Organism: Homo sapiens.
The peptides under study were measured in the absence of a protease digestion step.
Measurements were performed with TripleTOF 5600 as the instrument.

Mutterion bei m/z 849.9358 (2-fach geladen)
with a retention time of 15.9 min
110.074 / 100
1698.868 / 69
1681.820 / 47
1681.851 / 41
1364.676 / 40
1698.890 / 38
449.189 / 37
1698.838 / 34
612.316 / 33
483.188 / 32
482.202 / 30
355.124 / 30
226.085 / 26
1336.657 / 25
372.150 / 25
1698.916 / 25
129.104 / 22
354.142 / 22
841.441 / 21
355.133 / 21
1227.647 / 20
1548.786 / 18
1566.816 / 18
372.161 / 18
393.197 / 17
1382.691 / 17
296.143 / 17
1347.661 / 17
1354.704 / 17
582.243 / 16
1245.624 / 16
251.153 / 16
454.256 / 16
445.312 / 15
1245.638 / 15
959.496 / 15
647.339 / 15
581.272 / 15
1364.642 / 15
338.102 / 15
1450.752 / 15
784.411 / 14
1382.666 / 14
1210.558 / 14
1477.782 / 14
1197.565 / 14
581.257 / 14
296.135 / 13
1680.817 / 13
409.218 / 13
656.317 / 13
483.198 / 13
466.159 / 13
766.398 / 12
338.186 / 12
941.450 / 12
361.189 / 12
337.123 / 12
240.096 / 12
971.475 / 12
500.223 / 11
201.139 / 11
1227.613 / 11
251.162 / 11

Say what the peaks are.
y(4) (454.256); y(6) +AS (612.316); b(3) +QNE (372.150); b(4) +Q (500.223); b(7) +VKN (841.441); b(11) (1245.624); b(12) +H (1382.691); b(14) +IA (1566.816); b(2)-NH3 (226.085); b(3)-H2O (354.142); b(3)-NH3 (355.124); b(4)-H2O (482.202); b(4)-NH3 (483.188); b(5)-H2O (581.272); b(5)-NH3 (582.243); b(8)-NH3 (971.475); b(11)-H2O (1227.613); b(12)-H2O (1364.676); b(13)-H2O (1477.782); b(14)-H2O (1548.786); a(12) (1354.704); p (1698.868); int(ASH) (296.135); int(SHI) (338.186); int(NFV) (361.189); int(ASHI) (409.218); immonium H (110.074); b(4)-H2O+i (483.198)

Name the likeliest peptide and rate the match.
QNEQVKNFVASHIAN
Conf.: secure
Alternatives: none in contention

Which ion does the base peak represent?
The signal at m/z 110.074 is annotated immonium H: the immonium ion of histidine.